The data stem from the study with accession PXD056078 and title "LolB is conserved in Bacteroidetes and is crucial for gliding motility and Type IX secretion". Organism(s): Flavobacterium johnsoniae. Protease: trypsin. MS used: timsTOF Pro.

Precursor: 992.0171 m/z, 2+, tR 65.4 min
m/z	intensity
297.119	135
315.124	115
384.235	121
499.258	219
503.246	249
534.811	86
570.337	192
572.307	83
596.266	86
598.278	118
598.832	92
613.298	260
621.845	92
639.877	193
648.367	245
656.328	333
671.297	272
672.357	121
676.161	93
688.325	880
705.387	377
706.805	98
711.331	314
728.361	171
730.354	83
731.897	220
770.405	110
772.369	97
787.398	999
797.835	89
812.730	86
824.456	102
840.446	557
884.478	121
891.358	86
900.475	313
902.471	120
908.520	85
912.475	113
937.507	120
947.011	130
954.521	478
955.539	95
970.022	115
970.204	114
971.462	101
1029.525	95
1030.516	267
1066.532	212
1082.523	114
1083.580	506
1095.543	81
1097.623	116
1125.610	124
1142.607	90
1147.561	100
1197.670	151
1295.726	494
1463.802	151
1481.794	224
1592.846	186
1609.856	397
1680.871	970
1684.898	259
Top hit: QAAITNEILEIVGGAEALNG
Assignment confidence: fairly confident
Chemical formula: C85H143N23O31
Calculated mass: 1982.0320 Da
Precursor error: -6.2 ppm
Explained intensity: 52%
Cleavages seen: 9 of 19
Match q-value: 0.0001
Organism: Flavobacterium johnsoniae
Peak labels: 503.246 [y5], 613.298 [y7-H2O], 671.297 [y8-NH3], 688.325 [y8], 711.331 [b7-NH3], 728.361 [b7], 787.398 [y9], 900.475 [y10], 937.507 [b9-NH3], 954.521 [b9], 1029.525 [y11], 1066.532 [b10-NH3], 1083.580 [b10], 1142.607 [y12], 1295.726 [b12], 1463.802 [b15-NH3], 1592.846 [b16-NH3], 1609.856 [b16], 1680.871 [b17]